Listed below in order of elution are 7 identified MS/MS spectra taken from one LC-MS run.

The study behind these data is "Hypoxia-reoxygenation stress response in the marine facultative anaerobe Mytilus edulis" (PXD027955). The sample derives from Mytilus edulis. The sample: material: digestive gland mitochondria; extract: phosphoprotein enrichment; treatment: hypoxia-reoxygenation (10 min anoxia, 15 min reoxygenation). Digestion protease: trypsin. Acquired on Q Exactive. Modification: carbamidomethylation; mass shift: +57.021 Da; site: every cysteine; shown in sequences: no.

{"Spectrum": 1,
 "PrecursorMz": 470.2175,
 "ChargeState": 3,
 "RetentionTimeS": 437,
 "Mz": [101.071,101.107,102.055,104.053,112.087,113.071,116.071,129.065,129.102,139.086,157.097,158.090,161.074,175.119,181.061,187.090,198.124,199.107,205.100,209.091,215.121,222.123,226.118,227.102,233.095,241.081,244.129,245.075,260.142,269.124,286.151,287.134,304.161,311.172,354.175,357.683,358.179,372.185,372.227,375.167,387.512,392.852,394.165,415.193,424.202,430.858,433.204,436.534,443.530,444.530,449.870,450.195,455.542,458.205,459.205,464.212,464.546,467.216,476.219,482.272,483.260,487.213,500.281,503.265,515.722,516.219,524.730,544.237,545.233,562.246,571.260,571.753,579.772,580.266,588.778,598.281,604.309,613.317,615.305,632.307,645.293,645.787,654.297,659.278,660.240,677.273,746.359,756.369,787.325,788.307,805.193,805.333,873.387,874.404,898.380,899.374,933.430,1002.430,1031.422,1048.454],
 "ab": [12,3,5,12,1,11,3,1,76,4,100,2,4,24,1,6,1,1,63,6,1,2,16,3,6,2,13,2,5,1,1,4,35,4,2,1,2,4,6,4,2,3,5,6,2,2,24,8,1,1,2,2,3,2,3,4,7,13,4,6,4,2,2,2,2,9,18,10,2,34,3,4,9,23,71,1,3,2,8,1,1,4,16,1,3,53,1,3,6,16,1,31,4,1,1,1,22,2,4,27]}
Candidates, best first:
- TMKDKQDEEER: near certain
PTMs: none; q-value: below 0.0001; From protein: Calreticulin (MEDL_18512, A0A8S3R7D4); Organism: Mytilus edulis
Peak annotations: [(101.07, "immonium Q"), (101.11, "immonium K"), (102.06, "immonium E"), (104.05, "immonium M"), (112.09, "immonium R-NH3"), (158.09, "y1-NH3"), (175.12, "y1"), (205.10, "a2"), (233.10, "b2"), (244.13, "KD internal"), (245.08, "DE internal"), (260.14, "MK internal"), (286.15, "y2-H2O"), (287.13, "y2-NH3"), (304.16, "y2"), (357.68, "b6-H2O(2+)"), (358.18, "b6-NH3(2+)"), (372.19, "DKQ internal"), (372.23, "KDK internal"), (375.17, "MKD internal"), (392.85, "y9(3+)"), (394.17, "y6-H2O(2+)"), (415.19, "y3-H2O"), (424.20, "b7(2+)"), (433.20, "y3"), (436.53, "y10(3+)"), (458.21, "b4-H2O"), (464.21, "prec-H2O(3+)"), (464.55, "prec-NH3(3+)"), (467.22, "y7(2+)"), (476.22, "b4"), (487.21, "DKQD internal"), (500.28, "KDKQ internal"), (503.27, "MKDK internal"), (515.72, "y8-H2O(2+)"), (516.22, "y8-NH3(2+)"), (524.73, "y8(2+)"), (544.24, "y4-H2O"), (562.25, "y4"), (579.77, "y9-H2O(2+)"), (580.27, "y9-NH3(2+)"), (588.78, "y9(2+)"), (604.31, "b5"), (645.29, "y10-H2O(2+)"), (645.79, "y10-NH3(2+)"), (654.30, "y10(2+)"), (660.24, "y5-NH3"), (677.27, "y5"), (787.33, "y6-H2O"), (788.31, "y6-NH3"), (805.33, "y6"), (933.43, "y7"), (1031.42, "y8-NH3"), (1048.45, "y8")]

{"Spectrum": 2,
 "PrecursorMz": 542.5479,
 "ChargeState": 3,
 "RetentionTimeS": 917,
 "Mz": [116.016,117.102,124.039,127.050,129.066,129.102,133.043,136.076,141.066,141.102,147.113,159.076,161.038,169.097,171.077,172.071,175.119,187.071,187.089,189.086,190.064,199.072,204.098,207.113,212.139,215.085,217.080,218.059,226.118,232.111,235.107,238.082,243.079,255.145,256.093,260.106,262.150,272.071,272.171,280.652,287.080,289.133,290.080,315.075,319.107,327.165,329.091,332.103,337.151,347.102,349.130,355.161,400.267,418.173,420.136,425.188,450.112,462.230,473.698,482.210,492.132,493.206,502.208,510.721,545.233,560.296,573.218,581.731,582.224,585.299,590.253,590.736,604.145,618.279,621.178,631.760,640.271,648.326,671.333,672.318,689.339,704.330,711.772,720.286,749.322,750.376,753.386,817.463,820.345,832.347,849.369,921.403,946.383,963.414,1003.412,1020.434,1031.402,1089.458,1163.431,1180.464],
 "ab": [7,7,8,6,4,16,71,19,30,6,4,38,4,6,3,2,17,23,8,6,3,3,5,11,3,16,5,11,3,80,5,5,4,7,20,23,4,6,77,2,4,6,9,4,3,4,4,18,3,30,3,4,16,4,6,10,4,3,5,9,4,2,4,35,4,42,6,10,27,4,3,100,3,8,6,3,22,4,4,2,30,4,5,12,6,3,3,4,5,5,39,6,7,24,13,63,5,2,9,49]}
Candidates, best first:
- GECVCGNCECKPR: near certain
PTMs: only the fixed ones; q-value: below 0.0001; From protein: Integrin beta (MEDL_31257, A0A8S3S6M3); Organism: Mytilus edulis
Peak annotations: [(133.04, "immonium C(cam)"), (159.08, "a2"), (172.07, "GN internal"), (175.12, "y1"), (187.07, "b2"), (190.06, "CG-CO internal"), (218.06, "CG internal"), (232.11, "CV-CO internal"), (255.15, "y2-NH3"), (260.11, "CV internal"), (272.07, "EC-H2O internal"), (272.17, "y2"), (280.65, "y4(2+)"), (289.13, "CK internal"), (290.08, "EC internal"), (319.11, "a3"), (329.09, "b3-H2O"), (332.10, "CGN internal"), (347.10, "b3"), (400.27, "y3"), (418.17, "ECK internal"), (420.14, "CVC internal"), (425.19, "y6(2+)"), (450.11, "CEC internal"), (473.70, "y7-NH3(2+)"), (482.21, "y7(2+)"), (492.13, "CGNC internal"), (502.21, "y8-NH3(2+)"), (510.72, "y8(2+)"), (560.30, "y4"), (581.73, "y9-H2O(2+)"), (582.22, "y9-NH3(2+)"), (590.74, "y9(2+)"), (631.76, "y10-NH3(2+)"), (640.27, "y10(2+)"), (671.33, "y5-H2O"), (672.32, "y5-NH3"), (689.34, "y5"), (711.77, "y11-NH3(2+)"), (720.29, "y11(2+)"), (832.35, "y6-NH3"), (849.37, "y6"), (946.38, "y7-NH3"), (963.41, "y7"), (1003.41, "y8-NH3"), (1020.43, "y8"), (1163.43, "y9-NH3"), (1180.46, "y9")]

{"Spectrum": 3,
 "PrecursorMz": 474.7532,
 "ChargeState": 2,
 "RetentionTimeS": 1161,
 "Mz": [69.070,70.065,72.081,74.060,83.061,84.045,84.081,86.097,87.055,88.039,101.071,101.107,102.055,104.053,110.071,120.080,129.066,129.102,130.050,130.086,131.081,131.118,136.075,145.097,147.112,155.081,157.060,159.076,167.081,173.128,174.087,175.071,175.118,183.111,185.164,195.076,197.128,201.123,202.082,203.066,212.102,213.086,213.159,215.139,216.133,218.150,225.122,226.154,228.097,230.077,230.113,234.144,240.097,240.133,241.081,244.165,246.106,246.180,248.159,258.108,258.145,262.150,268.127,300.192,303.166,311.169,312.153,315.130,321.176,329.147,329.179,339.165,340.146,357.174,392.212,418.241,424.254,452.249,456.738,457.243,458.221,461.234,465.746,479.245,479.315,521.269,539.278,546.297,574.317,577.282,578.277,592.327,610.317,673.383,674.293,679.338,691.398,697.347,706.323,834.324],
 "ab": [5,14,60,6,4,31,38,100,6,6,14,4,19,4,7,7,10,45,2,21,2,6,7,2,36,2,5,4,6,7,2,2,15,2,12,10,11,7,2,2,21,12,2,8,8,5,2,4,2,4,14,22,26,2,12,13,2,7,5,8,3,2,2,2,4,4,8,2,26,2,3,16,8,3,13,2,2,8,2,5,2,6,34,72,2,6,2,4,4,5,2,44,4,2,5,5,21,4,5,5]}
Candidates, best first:
- QEVISASSK: near certain
PTMs: none; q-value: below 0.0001
Peak annotations: [(72.08, "immonium V"), (84.05, "immonium E-H2O"), (84.08, "immonium K-NH3"), (86.10, "immonium L/I"), (101.07, "a1"), (101.11, "immonium K"), (102.06, "immonium E"), (129.10, "y1-H2O"), (130.09, "y1-NH3"), (131.08, "SA-CO internal"), (147.11, "y1"), (157.06, "SS-H2O internal"), (159.08, "SA internal"), (173.13, "IS-CO internal"), (175.07, "SS internal"), (183.11, "IS-H2O internal"), (185.16, "VI-CO internal"), (201.12, "IS internal"), (213.16, "VI internal"), (216.13, "y2-H2O"), (228.10, "SAS-H2O internal"), (230.11, "a2"), (234.14, "y2"), (240.10, "b2-H2O"), (241.08, "b2-NH3"), (246.11, "SAS internal"), (258.11, "b2"), (300.19, "VIS internal"), (303.17, "y3-H2O"), (321.18, "y3"), (329.18, "a3"), (339.17, "b3-H2O"), (340.15, "b3-NH3"), (357.17, "b3"), (392.21, "y4"), (452.25, "b4-H2O"), (461.23, "y5-H2O"), (465.75, "prec-H2O(2+)"), (479.25, "y5"), (539.28, "b5-H2O"), (574.32, "y6-H2O"), (592.33, "y6"), (610.32, "b6-H2O"), (673.38, "y7-H2O"), (691.40, "y7"), (697.35, "b7-H2O")]

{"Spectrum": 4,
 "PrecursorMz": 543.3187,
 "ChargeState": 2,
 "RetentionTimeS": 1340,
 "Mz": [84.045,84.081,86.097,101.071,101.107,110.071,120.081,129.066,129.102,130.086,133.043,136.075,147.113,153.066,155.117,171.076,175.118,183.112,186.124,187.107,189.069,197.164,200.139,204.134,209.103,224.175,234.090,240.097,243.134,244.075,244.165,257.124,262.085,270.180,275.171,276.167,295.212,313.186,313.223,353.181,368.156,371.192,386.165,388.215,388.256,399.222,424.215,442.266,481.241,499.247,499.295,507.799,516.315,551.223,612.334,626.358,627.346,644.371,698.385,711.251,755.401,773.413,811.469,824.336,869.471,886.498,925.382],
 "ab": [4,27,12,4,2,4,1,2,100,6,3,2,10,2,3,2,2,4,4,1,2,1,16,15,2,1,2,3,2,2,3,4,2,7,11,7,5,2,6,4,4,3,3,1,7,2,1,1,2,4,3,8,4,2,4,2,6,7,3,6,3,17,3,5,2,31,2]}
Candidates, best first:
- AKLEQQLAGK: near certain
PTMs: none; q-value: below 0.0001; From protein: SRGAP (MEDL_34424, A0A8S3SW40); Organism: Mytilus edulis
Peak annotations: [(84.05, "immonium E-H2O"), (84.08, "immonium K-NH3"), (86.10, "immonium L/I"), (101.07, "immonium Q"), (101.11, "immonium K"), (129.07, "AG internal"), (129.10, "y1-H2O"), (130.09, "y1-NH3"), (147.11, "y1"), (183.11, "b2-NH3"), (186.12, "y2-H2O"), (187.11, "y2-NH3"), (200.14, "b2"), (204.13, "y2"), (243.13, "LE internal"), (257.12, "QQ internal"), (275.17, "y3"), (295.21, "b3-H2O"), (313.19, "QLA internal"), (313.22, "b3"), (353.18, "LEQ-H2O internal"), (368.16, "EQQ-H2O internal"), (371.19, "LEQ internal"), (386.17, "EQQ internal"), (388.26, "y4"), (442.27, "b4"), (499.25, "LEQQ internal"), (507.80, "y9(2+)"), (516.32, "y5"), (627.35, "y6-NH3"), (644.37, "y6"), (698.39, "b6"), (755.40, "y7-H2O"), (773.41, "y7"), (811.47, "b7"), (869.47, "y8-NH3"), (886.50, "y8")]

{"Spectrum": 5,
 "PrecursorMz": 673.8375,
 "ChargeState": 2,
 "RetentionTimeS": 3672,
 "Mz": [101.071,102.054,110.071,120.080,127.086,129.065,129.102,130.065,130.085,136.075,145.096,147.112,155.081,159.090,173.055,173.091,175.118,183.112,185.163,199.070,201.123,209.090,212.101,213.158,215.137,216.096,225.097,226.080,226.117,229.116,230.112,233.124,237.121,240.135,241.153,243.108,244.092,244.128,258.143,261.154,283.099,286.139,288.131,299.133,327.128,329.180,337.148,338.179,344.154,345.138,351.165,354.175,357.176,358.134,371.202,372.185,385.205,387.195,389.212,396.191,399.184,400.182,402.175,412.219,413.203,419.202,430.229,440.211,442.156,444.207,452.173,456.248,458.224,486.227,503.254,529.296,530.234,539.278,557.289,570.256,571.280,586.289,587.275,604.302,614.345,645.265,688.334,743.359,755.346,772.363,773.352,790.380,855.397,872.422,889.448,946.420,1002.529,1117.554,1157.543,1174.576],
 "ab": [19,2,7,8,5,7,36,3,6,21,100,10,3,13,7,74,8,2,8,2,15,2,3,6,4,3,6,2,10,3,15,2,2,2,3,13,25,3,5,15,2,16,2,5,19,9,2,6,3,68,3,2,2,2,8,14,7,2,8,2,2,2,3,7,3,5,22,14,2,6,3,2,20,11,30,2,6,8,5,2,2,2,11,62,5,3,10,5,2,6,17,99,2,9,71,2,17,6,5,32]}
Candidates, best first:
- TAGDIVWTNQNK: near certain
PTMs: none; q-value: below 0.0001; From protein: EGF-like domain-containing protein (MEDL_34509, A0A8S3SRW5); Organism: Mytilus edulis
Peak annotations: [(101.07, "immonium Q"), (129.07, "AG internal"), (129.10, "y1-H2O"), (130.09, "y1-NH3"), (145.10, "a2"), (147.11, "y1"), (155.08, "b2-H2O"), (159.09, "immonium W"), (173.06, "GD internal"), (173.09, "b2"), (185.16, "IV-CO internal"), (201.12, "DI-CO internal"), (212.10, "b3-H2O"), (213.16, "IV internal"), (216.10, "TN internal"), (229.12, "DI internal"), (230.11, "b3"), (243.11, "NQ internal"), (244.09, "AGD internal"), (244.13, "y2-NH3"), (261.15, "y2"), (286.14, "GDI internal"), (288.13, "WT internal"), (327.13, "b4-H2O"), (344.15, "TNQ internal"), (345.14, "b4"), (357.18, "AGDI internal"), (371.20, "y3-H2O"), (372.19, "y3-NH3"), (385.21, "GDIV internal"), (389.21, "y3"), (402.18, "WTN internal"), (430.23, "a5"), (440.21, "b5-H2O"), (458.22, "b5"), (486.23, "y4-NH3"), (503.25, "y4"), (529.30, "a6"), (530.23, "WTNQ internal"), (539.28, "b6-H2O"), (557.29, "b6"), (586.29, "y5-H2O"), (587.28, "y5-NH3"), (604.30, "y5"), (772.36, "y6-H2O"), (773.35, "y6-NH3"), (790.38, "y6"), (872.42, "y7-NH3"), (889.45, "y7"), (1002.53, "y8"), (1117.55, "y9"), (1157.54, "y10-NH3"), (1174.58, "y10")]

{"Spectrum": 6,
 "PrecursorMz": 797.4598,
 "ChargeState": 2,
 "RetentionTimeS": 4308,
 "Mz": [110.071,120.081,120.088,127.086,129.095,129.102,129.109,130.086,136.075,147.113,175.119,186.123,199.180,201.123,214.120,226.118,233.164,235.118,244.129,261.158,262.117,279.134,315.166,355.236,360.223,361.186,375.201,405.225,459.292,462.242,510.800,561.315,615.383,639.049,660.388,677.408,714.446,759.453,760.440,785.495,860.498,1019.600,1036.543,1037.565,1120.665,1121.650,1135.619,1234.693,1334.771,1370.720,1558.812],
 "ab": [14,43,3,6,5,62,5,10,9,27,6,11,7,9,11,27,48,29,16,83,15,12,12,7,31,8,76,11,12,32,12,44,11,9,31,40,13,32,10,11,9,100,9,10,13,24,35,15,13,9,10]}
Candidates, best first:
- IFNVTPHAVGVVVNK: near certain
PTMs: none; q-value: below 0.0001; From protein: Large ribosomal subunit protein eL21 (MEDL_38695, A0A8S3T170); Organism: Mytilus edulis
Peak annotations: [(110.07, "immonium H"), (120.08, "immonium F"), (129.10, "y1-H2O"), (130.09, "y1-NH3"), (147.11, "y1"), (186.12, "NV-CO internal"), (201.12, "VT internal"), (214.12, "NV internal"), (233.16, "a2"), (235.12, "PH internal"), (244.13, "y2-NH3"), (261.16, "b2"), (262.12, "FN internal"), (315.17, "NVT internal"), (355.24, "VGVV internal"), (360.22, "y3"), (361.19, "FNV internal"), (375.20, "b3"), (405.23, "b7(2+)"), (459.29, "y4"), (462.24, "PHAVG internal"), (561.32, "PHAVGV internal"), (615.38, "y6"), (714.45, "y7"), (785.50, "y8"), (1019.60, "y10"), (1036.54, "b10"), (1120.67, "y11"), (1135.62, "b11"), (1234.69, "b12")]

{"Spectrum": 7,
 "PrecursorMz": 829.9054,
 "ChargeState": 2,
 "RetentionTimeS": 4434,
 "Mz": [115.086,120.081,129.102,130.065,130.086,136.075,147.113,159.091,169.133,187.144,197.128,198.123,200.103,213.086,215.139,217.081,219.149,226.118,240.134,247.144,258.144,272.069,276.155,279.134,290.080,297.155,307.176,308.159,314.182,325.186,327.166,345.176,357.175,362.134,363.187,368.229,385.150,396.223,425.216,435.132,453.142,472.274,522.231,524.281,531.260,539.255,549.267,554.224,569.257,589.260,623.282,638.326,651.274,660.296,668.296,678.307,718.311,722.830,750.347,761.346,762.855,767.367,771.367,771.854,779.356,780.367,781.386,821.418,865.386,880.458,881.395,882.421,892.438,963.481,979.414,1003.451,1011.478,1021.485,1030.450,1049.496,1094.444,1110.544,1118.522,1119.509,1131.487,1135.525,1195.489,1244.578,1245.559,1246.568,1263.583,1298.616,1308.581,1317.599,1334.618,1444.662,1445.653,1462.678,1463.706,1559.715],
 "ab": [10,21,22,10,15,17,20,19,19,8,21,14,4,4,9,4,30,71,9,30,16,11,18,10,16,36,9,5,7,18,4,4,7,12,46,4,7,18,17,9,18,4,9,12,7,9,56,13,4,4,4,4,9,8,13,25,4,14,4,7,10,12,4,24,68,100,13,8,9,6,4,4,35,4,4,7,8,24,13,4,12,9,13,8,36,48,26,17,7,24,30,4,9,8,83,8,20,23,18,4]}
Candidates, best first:
- VPQAQNEITEWSEK: near certain
PTMs: none; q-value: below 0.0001; From protein: Sorting nexin-2 (MEDL_19186, A0A8S3R6G4); Organism: Mytilus edulis
Peak annotations: [(129.10, "y1-H2O"), (130.09, "y1-NH3"), (147.11, "y1"), (159.09, "immonium W"), (169.13, "a2"), (187.14, "IT-CO internal"), (197.13, "b2"), (198.12, "PQ-CO internal"), (200.10, "QA internal"), (215.14, "IT internal"), (217.08, "SE internal"), (226.12, "PQ internal"), (258.14, "y2-H2O"), (276.16, "y2"), (297.16, "PQA internal"), (307.18, "b3-H2O"), (308.16, "b3-NH3"), (325.19, "b3"), (345.18, "y3-H2O"), (357.18, "NEI internal"), (363.19, "y3"), (368.23, "a4"), (396.22, "b4"), (425.22, "PQAQ internal"), (524.28, "b5"), (531.26, "y4-H2O"), (539.26, "PQAQN internal"), (549.27, "y4"), (638.33, "b6"), (660.30, "y5-H2O"), (668.30, "PQAQNE internal"), (678.31, "y5"), (750.35, "b7-NH3"), (761.35, "y6-H2O"), (767.37, "b7"), (771.37, "y13-H2O(2+)"), (771.85, "y13-NH3(2+)"), (779.36, "y6"), (780.37, "y13(2+)"), (880.46, "b8"), (892.44, "y7"), (963.48, "b9-H2O"), (1021.49, "y8"), (1110.54, "b10"), (1135.53, "y9"), (1246.57, "y10-NH3"), (1263.58, "y10"), (1317.60, "y11-NH3"), (1334.62, "y11"), (1444.66, "y12-H2O"), (1445.65, "y12-NH3"), (1462.68, "y12")]